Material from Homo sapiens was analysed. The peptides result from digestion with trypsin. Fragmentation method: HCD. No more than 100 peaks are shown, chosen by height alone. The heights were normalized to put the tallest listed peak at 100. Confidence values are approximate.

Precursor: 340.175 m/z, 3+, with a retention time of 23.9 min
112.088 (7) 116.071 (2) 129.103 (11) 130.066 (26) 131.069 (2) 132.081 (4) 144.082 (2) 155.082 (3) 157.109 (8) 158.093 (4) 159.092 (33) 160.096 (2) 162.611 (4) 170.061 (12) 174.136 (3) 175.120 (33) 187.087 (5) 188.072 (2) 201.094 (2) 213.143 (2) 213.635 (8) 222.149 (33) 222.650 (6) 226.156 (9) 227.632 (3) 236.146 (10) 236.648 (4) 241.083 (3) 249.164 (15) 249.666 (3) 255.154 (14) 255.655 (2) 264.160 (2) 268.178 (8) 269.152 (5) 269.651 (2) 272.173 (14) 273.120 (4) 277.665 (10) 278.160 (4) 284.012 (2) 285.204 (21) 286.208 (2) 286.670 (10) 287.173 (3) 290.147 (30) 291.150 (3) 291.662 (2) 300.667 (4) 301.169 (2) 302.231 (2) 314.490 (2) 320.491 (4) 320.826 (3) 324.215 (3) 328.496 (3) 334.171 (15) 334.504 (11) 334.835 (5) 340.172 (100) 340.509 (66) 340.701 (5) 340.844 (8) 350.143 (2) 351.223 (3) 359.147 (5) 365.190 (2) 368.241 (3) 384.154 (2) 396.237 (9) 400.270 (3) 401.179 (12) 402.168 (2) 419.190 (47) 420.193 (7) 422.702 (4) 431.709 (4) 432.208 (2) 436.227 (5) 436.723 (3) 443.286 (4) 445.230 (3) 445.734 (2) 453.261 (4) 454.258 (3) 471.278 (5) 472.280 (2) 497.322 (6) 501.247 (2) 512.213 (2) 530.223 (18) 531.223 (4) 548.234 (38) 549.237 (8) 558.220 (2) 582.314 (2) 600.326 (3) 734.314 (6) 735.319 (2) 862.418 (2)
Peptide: RKWEEDR - 0.99
Elemental formula: C43H67N15O14
Cleavages seen: 6 of 6
From protein: 1-acyl-sn-glycerol-3-phosphate acyltransferase gamma (AGPAT3, Q9NRZ7)
Position in protein: 146-152
Species: Homo sapiens
Order not shown by the fragments: none
Marked peaks: 112.088 (immonium R-NH3), 157.109 (y(1)-H2O+), 158.093 (y(1)-NH3+), 159.092 (immonium W), 160.096 (immonium W iso1), 175.120 (y(1)+), 201.094 (y(3)-H2O++), 227.632 (b(3)-NH3++), 236.146 (b(3)++), 236.648 (b(3)++ iso1), 268.178 (b(2)-NH3+), 273.120 (y(2)-NH3+), 285.204 (b(2)+), 286.208 (b(2)+ iso1), 290.147 (y(2)+), 291.150 (y(2)+ iso1), 291.662 (b(4)-H2O++), 300.667 (b(4)++), 301.169 (b(4)++ iso1), 334.171 (precursor-H2O+++), 334.504 (precursor-H2O+++ iso1), 334.835 (precursor-H2O+++ iso2), 359.147 (y(5)-NH3++), 365.190 (b(5)++), 401.179 (y(3)-H2O+), 402.168 (y(3)-NH3+), 419.190 (y(3)+), 420.193 (y(3)+ iso1), 422.702 (b(6)++), 431.709 (y(6)++), 432.208 (y(6)++ iso1), 443.286 (a(3)+), 454.258 (b(3)-NH3+), 530.223 (y(4)-H2O+), 531.223 (y(4)-H2O+ iso1), 548.234 (y(4)+), 549.237 (y(4)+ iso1), 582.314 (b(4)-H2O+), 600.326 (b(4)+), 734.314 (y(5)+), 735.319 (y(5)+ iso1), 862.418 (y(6)+)